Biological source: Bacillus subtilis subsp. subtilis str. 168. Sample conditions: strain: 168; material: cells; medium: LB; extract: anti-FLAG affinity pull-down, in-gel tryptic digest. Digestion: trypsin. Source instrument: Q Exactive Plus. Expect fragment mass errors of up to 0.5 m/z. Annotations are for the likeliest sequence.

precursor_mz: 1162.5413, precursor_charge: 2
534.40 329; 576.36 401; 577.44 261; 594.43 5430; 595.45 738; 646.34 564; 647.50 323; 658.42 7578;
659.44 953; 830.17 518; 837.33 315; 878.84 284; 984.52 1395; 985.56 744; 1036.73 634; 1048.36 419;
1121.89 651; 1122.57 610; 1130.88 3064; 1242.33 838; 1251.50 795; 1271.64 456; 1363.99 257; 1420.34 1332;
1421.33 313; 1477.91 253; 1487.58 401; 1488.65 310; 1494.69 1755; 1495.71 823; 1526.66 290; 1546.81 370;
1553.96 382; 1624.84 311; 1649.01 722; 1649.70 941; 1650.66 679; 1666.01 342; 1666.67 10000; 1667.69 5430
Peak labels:
  658.42 y6
  659.44 y6 M+1
  837.33 b7
  1122.57 b10
  1487.58 y15
  1488.65 y15 M+1
  1494.69 b14
  1495.71 b14 M+1
  1624.84 y16
  1649.70 b16-NH3
  1650.66 b16-NH3 M+1
  1666.67 b16
  1667.69 b16 M+1
Rank 1: NVLIEMHGNNGSIDGDPPAAM[+15.9949]R (90%)
Chemical formula: C95H154N30O34S2; Theoretical neutral mass: 2323.0685 Da; Matched intensity: 58%; From protein: DNA topoisomerase 4 subunit A (parC, Q45066); Position in protein: 99-120